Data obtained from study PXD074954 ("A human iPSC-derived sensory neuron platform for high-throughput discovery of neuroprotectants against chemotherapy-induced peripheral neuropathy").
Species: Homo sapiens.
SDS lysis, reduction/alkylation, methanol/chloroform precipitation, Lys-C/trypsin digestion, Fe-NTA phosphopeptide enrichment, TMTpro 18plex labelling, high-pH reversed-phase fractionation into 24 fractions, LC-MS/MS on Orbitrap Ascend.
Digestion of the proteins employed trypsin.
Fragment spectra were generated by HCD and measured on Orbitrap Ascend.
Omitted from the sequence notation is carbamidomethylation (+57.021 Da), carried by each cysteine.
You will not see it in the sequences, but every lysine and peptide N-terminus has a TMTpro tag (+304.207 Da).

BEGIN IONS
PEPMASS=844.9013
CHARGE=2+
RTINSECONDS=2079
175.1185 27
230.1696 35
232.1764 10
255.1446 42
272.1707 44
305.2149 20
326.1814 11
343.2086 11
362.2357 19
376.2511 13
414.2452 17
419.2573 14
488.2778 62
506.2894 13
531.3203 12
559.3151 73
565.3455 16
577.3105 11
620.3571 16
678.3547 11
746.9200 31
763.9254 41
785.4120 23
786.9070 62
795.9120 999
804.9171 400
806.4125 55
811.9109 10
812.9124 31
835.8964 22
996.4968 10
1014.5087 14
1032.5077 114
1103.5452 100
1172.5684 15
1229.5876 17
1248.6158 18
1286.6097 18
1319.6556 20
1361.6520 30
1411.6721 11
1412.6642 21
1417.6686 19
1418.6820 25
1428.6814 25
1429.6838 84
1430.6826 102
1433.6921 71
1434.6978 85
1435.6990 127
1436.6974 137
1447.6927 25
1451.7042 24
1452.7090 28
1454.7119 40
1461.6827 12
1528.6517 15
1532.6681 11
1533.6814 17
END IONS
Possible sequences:
1. GGS(ph)APEGATYAAPR [0.99]
Mods: phosphorylation on S3
Intensity explained: 52%
Bond coverage: 11 of 13
Observed mass: 1687.788 Da
Residues the ladder does not order: P5-E6, G7-A8
What each peak is: 175.1185 [y1], 255.1446 [y2-NH3], 272.1707 [y2], 305.2149 [whole tag], 326.1814 [y3-NH3], 343.2086 [y3], 362.2357 [b1], 414.2452 [y4], 419.2573 [b2], 488.2778 [b3-H3PO4], 559.3151 [b4-H3PO4], 577.3105 [y5], 678.3547 [y6], 785.4120 [b6-H3PO4], 795.9120 [precursor-H3PO4^2+], 806.4125 [y8], 835.8964 [precursor-H2O^2+], 1014.5087 [b9-H3PO4], 1032.5077 [y10], 1103.5452 [y11], 1172.5684 [y12-H3PO4], 1229.5876 [y13-H3PO4], 1248.6158 [b11-H3PO4], 1319.6556 [b12-H3PO4]